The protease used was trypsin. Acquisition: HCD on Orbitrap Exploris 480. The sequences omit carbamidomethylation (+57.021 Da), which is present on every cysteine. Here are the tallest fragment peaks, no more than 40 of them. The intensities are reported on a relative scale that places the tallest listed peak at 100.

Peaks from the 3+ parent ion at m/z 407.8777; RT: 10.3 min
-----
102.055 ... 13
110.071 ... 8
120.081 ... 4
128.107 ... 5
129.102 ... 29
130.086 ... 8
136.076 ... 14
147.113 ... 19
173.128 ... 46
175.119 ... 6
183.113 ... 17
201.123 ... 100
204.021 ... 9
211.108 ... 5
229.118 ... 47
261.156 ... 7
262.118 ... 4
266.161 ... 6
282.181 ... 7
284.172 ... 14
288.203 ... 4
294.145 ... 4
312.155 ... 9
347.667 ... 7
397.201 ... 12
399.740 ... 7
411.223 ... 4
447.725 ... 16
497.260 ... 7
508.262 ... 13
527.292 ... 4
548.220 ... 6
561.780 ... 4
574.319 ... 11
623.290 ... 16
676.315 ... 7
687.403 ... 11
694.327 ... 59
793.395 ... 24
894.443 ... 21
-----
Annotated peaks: y1 +K at 147.113, y2 +H at 284.172, y4 +SH at 508.262, y5 +D at 623.290, y6 +A at 694.327, y6^2+ at 347.667, y7 +V at 793.395, y7^2+ at 397.201, y8 +T at 894.443, y8^2+ at 447.725, y9^2+ +V at 497.260, y10^2+ +E at 561.780, b2 +VE at 229.118, y1-H2O at 129.102, y1-NH3 at 130.086, y2-H2O at 266.161, y6-H2O at 676.315, b2-H2O at 211.108, b4-H2O at 411.223, a2 at 201.123, imm E at 102.055, imm H at 110.071
Candidates, best first: {"VEVTVADSHHK": "99%"}
Modified residues: none; Calculated monoisotopic mass: 1220.6149 Da; Error: -3.0 ppm; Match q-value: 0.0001